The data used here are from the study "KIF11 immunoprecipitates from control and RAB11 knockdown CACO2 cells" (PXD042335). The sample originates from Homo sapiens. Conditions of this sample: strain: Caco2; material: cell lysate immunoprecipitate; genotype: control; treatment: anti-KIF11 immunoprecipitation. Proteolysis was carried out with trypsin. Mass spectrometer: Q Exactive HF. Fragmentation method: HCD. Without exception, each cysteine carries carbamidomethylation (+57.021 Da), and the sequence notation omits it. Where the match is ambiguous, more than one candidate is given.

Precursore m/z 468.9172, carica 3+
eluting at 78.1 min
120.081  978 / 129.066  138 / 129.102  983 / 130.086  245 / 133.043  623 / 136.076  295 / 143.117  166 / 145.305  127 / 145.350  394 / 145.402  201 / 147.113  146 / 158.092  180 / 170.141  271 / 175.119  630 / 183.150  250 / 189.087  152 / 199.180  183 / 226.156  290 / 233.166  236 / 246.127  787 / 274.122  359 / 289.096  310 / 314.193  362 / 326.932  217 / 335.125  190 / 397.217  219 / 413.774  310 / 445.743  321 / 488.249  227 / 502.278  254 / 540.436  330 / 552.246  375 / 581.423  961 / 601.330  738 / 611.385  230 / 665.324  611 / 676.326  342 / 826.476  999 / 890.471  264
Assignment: GACLLPKIETM[Oxidation]R
Conf.: 0.99
Chemical formula: C59H105N17O18S2
Calculated monoisotopic mass: 1403.7265 Da
Mass error: +2.3 ppm
Share of listed intensity explained: 40%
Cleavages seen: 8 of 11
Protein match: Albumin (ALB, P02769)
Protein positions: 198-209
Explained peaks: 826.476 y7-CH4SO, 601.330 y5-CH4SO, 175.119 y1, 133.043 Imm-C(cam), 665.324 y5, 552.246 y4, 445.743 y7++, 289.096 b3, 890.471 y7, 502.278 y8++, 488.249 y4-CH4SO, 397.217 y6++, 158.092 y1-NH3, 129.066 b2